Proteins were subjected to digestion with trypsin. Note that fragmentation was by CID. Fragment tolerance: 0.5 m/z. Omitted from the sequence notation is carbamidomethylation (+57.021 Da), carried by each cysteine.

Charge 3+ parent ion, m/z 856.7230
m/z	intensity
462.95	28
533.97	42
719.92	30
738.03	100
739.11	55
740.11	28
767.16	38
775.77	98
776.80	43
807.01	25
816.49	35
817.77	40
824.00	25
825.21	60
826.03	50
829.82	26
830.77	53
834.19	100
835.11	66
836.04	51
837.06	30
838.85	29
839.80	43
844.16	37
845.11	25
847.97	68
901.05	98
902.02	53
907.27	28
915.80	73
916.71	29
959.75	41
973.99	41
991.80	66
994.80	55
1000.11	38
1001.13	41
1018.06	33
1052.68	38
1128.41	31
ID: FATFIASSNGNDETIVYGM(ox)AQCR
Probability correct: 0.90
Mods: oxidation on M19
Precursor error: +2.0 ppm
Share of listed intensity explained: 39%
Backbone bonds with an ion: 7 of 22
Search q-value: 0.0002
Neutral mass: 2567.147 Da
Residues the ladder does not order: F1-I5, N9-I15, Y17-M19, Q21-R23
Interpreted peaks:
462.95: y3
533.97: y4
738.03: y6 or b7
807.01: b8-H2O or y14-NH3^2+
825.21: b8
834.19: b16^2+
901.05: y7
902.02: y7 isotope
915.80: y16^2+ or b17^2+
959.75: y17^2+
994.80: y18^2+
1000.11: y8
1018.06: b19^2+